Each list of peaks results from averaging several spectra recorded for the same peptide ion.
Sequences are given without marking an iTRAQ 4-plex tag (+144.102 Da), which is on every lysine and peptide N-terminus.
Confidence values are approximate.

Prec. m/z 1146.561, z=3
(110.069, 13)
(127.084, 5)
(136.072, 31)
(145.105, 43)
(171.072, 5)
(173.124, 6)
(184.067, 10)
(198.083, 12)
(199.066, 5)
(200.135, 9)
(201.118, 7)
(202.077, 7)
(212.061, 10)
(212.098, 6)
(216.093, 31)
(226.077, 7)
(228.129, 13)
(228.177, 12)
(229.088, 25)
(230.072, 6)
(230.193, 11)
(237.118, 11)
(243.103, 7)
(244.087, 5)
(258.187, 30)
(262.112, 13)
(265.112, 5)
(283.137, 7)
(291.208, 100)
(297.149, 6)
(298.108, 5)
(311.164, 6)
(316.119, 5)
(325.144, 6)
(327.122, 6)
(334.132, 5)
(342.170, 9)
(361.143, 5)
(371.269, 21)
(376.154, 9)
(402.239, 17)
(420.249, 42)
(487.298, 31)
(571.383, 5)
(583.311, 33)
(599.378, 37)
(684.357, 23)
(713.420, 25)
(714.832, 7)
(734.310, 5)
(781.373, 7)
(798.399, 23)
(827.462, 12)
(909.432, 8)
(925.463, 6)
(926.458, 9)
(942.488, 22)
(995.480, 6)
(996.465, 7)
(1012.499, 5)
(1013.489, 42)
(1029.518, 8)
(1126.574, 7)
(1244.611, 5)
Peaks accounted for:
- 291.21: y1
- 145.11: cleaved tag
- 420.25: y2
- 1013.49: y7
- 599.38: b4
- 583.31: y3
- 136.07: imm(Y)
- 216.09: internal-TN
- 258.19: b1
- 229.09: internal-NN
- 713.42: b5
- 684.36: y4
- 798.40: y5
- 942.49: b7
- 371.27: b2
- 402.24: y2-H2O
- 228.13: internal-IN
- 262.11: internal-FN
- 827.46: b6
- 198.08: internal-TN-H2O
- 230.19: a1
- 237.12: internal-TY-CO
- 184.07: internal-NS-H2O
- 926.46: y6
- 200.14: internal-IN-CO
- 376.15: internal-FNN
- 342.17: internal-INN
- 909.43: y6-NH3
- 1029.52: b8
- 996.47: y7-NH3
- 202.08: internal-NS
- 201.12: internal-SL
- 243.10: internal-QN
- 1126.57: y8
- 781.37: y5-NH3
- 230.07: internal-ND
- 925.46: b7-NH3
- 995.48: y7-H2O
- 173.12: internal-SL-CO
- 265.11: internal-TY
- 571.38: a4
- 298.11: internal-NNS-H2O
- 1244.61: b10
- 316.12: internal-NNS
- 1012.50: b8-NH3
Best candidate: LIDINNDSTNNSLNTYFNNISQNTYEK, very strong
Modified residues: only the fixed ones; Elemental formula: C142[13C]6H229N39[15N]2O53; Calculated monoisotopic mass: 3436.6626 Da

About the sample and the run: The sample under study is from Plasmodium falciparum. The fragments were produced by HCD.